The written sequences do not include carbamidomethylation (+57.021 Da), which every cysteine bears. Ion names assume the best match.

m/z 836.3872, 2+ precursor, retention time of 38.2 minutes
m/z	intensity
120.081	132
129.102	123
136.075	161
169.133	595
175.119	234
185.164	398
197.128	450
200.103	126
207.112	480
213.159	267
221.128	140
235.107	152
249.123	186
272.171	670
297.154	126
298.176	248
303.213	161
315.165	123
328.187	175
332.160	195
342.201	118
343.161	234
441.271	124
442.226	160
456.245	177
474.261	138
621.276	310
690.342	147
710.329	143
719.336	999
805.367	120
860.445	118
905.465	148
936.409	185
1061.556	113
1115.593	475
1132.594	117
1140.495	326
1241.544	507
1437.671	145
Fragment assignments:
120.081  immonium F
169.133  PV-CO internal
175.119  y1
197.128  PV internal
207.112  a2
235.107  b2
298.176  PVT internal
303.213  y2
332.160  b3
621.276  y10²⁺
690.342  y5
710.329  y12-H2O²⁺
719.336  y12²⁺
805.367  y6
936.409  y7
1140.495  y9
1241.544  y10
1437.671  y12
Proposed sequence: SFPVTGFMDEEEKR
How sure: confident, 99%
Competing matches: none close
Elemental formula: C73H110N18O25S | Backbone bonds with an ion: 9 of 13 | Protein: T19F6.7 protein (T19F6.7, O22978) | Residues: 135-148 | Organism: Arabidopsis thaliana | Observed mass: 1670.760 Da | Order taken from the database: S1-F2, G6-F7

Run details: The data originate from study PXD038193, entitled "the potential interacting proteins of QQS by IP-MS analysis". Taxon: Arabidopsis thaliana. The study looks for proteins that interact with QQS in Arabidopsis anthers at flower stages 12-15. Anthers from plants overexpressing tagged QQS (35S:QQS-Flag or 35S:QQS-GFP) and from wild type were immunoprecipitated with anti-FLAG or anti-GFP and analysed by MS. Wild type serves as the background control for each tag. Recorded for this sample: material: anthers; time: flower stage 12-15; genotype: QQS overexpression (35S:QQS-Flag); extract: anti-FLAG immunoprecipitation. Peptides were generated by digestion with trypsin. Recorded with HCD fragmentation (instrument: LTQ).